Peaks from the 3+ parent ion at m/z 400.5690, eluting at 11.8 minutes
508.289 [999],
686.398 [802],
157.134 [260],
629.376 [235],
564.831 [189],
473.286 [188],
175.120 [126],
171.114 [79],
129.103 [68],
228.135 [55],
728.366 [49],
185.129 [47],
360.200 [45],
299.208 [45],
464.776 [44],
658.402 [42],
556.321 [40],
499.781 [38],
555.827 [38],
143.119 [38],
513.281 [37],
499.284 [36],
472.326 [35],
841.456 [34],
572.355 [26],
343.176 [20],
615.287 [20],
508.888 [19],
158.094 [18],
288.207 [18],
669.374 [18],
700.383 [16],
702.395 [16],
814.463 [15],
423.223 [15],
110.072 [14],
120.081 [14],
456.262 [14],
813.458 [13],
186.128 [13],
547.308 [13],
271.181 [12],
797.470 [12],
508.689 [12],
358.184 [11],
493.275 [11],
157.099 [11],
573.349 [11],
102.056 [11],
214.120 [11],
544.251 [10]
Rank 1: ALSNRGEALIR, almost certain, 99%
Elemental formula: C50H90N18O16 | Error: +5.8 ppm | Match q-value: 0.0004 | Source protein: Alanine racemase (DEACI_1339, A0A8S0XB27) | Location: 288-298 | Observed mass: 1198.685 Da | Residues the ladder does not order: N4-R5, G6-E7, A8-L9
Matched peaks: [(102.056, "E immonium"), (157.134, "a(2)"), (158.094, "y(1)-NH3"), (175.120, "y(1)"), (185.129, "b(2)"), (271.181, "y(2)-NH3"), (288.207, "y(2)"), (343.176, "int(RGE)"), (358.184, "int(SNR)"), (456.262, "y(8)-NH3++"), (464.776, "y(8)++"), (472.326, "y(4)"), (499.284, "y(9)-H2O++"), (499.781, "y(9)-NH3++"), (508.289, "y(9)++"), (555.827, "y(10)-H2O++"), (556.321, "y(10)-NH3++"), (564.831, "y(10)++"), (658.402, "y(6)"), (728.366, "b(7)"), (797.470, "y(7)-NH3")]
Likely interfering peptide: IGGVLNAR [z=2] - b(2) 171.114, b(3) 228.135, y(3) 360.200, y(4) 473.286, y(5) 572.355, y(6) 629.376, y(7) 686.398

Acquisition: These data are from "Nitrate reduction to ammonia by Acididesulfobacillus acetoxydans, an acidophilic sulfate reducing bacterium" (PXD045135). The sample was obtained from Acididesulfobacillus acetoxydans. Sample details: strain: DSM 29876; material: cells; medium: anoxic basal medium with glycerol and yeast extract; time: mid-exponential phase; treatment: nitrate as electron acceptor (20 mM nitrate). The peptides result from digestion with trypsin. MS/MS on Orbitrap Exploris 480, fragmentation by HCD.